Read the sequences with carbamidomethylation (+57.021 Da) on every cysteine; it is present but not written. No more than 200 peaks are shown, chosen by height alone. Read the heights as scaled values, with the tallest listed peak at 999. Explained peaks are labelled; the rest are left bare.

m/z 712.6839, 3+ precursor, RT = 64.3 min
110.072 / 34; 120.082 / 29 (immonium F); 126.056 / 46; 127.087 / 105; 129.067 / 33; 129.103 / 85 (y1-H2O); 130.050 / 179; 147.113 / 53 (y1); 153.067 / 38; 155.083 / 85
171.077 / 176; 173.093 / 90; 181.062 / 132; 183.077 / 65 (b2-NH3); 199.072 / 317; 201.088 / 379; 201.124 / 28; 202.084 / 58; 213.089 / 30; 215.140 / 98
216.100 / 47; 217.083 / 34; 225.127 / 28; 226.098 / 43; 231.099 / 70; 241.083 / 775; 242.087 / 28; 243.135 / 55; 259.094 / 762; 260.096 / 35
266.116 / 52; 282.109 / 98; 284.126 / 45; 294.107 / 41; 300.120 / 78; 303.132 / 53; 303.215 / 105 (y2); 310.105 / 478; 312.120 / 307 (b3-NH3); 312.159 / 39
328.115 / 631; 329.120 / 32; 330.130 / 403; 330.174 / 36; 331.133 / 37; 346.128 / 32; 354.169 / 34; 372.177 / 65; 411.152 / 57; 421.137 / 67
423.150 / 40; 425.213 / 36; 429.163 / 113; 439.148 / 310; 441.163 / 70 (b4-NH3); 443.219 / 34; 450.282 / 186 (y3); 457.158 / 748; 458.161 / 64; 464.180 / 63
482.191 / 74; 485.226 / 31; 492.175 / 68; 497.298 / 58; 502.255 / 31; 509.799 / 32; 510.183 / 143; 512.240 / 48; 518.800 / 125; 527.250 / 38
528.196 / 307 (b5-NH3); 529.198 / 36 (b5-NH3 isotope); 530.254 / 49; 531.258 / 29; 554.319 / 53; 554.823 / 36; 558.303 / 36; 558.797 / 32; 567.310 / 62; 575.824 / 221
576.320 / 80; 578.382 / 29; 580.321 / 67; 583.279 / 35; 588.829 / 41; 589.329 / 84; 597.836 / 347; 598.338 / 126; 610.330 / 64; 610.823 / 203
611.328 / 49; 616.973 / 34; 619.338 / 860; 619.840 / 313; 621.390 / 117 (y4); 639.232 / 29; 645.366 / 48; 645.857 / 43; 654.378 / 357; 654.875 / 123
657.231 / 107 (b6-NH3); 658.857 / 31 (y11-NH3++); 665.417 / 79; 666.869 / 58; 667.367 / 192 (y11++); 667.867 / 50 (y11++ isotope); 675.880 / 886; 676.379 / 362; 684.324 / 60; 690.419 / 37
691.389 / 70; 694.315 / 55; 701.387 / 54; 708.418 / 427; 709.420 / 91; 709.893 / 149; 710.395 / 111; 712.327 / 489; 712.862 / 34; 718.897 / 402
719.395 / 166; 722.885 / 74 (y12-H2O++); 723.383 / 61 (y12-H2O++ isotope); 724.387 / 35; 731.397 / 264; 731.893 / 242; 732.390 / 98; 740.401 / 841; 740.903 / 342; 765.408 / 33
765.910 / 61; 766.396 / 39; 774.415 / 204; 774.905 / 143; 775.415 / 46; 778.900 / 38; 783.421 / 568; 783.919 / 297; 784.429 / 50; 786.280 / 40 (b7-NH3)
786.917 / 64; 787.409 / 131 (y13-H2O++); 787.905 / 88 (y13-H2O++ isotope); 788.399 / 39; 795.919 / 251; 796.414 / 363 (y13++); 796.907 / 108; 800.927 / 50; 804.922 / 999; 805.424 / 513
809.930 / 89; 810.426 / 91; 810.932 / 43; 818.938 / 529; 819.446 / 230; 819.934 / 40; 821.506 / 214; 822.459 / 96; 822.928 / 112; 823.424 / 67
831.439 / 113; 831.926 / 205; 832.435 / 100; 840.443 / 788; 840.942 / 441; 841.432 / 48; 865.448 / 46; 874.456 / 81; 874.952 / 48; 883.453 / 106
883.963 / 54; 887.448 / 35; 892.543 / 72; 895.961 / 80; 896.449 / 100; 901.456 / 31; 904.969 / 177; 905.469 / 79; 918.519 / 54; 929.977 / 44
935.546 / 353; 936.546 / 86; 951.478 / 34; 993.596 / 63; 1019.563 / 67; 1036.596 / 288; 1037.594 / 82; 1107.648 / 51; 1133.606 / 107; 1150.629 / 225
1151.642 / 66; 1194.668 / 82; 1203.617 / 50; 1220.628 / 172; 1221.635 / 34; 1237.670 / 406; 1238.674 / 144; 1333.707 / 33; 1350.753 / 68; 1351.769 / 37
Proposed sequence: QAEESEEQANTNLAK(+43.01)FRK
Estimated probability: 0.40

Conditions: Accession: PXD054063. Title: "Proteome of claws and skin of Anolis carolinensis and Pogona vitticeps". The study covers Anolis carolinensis and Pogona vitticeps. Tissue lysed in urea/thiourea/CHAPSO/DTT at 70 °C, homogenized, reduced, alkylated, SP3 bead cleanup, trypsin/LysC digestion, SPE; nano-LC Ultimate 3000 with Orbitrap Exploris 480 and FAIMS. Sample conditions: material: back skin. Enzyme: trypsin. Acquisition: HCD on Orbitrap Exploris 480.